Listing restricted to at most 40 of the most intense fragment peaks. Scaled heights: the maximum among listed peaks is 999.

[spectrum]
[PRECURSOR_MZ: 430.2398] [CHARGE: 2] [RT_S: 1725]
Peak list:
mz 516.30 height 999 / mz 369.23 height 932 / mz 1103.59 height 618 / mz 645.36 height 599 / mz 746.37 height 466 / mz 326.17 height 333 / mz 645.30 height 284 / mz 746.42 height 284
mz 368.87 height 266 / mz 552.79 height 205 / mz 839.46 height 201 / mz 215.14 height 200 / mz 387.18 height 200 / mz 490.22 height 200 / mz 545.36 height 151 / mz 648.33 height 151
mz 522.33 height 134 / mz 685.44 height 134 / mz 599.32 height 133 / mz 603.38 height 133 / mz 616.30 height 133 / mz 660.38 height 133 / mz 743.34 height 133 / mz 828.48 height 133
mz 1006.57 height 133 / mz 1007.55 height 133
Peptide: LTEFPPR
Confidence: very high, 99%
Not ruled out: none in contention
Elemental formula: C40H62N10O11
Calculated monoisotopic mass: 858.4600 Da
Mass error: +5.9 ppm
Intensity explained: 33%
Bond coverage: 3 of 6
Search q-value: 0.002
Fragment matches:
- y3, 369.23
- y4, 516.30
- b2, 215.14
- b3-H2O, 326.17

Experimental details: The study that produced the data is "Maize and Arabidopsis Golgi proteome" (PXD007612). The study's record names Arabidopsis thaliana and Zea mays. Sucrose-gradient flotation centrifugation of membranes, optional free-flow electrophoresis fractionation, acetone precipitation, overnight trypsin digestion; nanoLC on C18 ChromXP trap and analytical columns (120 min) coupled to a TripleTOF 5600 plus. The protease here was trypsin. Analysis was carried out on TripleTOF 5600.